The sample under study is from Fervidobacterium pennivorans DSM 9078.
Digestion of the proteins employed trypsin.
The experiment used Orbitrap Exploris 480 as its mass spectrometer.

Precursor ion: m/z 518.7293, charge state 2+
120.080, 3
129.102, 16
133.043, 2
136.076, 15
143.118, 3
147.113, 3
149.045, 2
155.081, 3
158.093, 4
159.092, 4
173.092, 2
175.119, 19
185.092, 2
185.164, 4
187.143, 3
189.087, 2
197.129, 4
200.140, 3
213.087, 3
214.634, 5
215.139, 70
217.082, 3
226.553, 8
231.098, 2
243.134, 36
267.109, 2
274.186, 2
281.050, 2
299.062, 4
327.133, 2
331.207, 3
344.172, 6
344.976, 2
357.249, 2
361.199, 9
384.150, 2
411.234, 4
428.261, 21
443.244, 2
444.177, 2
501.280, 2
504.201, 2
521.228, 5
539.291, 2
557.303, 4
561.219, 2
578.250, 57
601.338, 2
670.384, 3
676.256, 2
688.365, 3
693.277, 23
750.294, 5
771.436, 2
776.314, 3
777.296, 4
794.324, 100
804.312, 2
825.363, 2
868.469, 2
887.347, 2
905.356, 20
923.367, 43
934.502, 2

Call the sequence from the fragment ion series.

The precursor at m/z 518.7293, charge 2+, has a neutral mass of 1035.444 Da.

Stepping through the y ions from the C-terminus, beginning from water plus a proton (19.018):
y1 175.119: +156.101 = R
y2 361.199: +186.080 = W
y3 521.228: +160.029 = C(+57.02)
y4 578.250: +57.022 = G
y5 693.277: +115.027 = D
y6 794.324: +101.047 = T
y7 923.367: +129.043 = E
From the last y ion to the whole peptide (MH+): 113.08 = L/I

Series: b; read from: N-terminus; start: a proton (1.007):
b2 243.134: +242.127 = a gap that fits E + L/I, or K + N (order open)
b(n) 676.256: +433.122 = unidentified residues
The gap from the last b ion to the whole peptide (MH+, less water) is 342.18, which corresponds to a gap that fits R + W (order open)

The matched sequence, IETDGC(+57.02)WR, has a theoretical mass of 1035.444 Da. The steps do not tell L from I, so the letters chosen there are not shown by the ladders.

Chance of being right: 0.99
Annotated peaks:
y1: 175.119
y2: 361.199
y3: 521.228
y4: 578.250
y5: 693.277
y6: 794.324
y7: 923.367
b2: 243.134
b6: 676.256
y1-17: 158.093
y2-17: 344.172
y3-17: 504.201
y4-17: 561.219
y6-18: 776.314
y6-17: 777.296
y7-18: 905.356
a2: 215.139
internal TD-28: 189.087
internal ET-18: 213.087
internal TD: 217.082
internal ET: 231.098
immonium C(cam): 133.043
immonium W: 159.092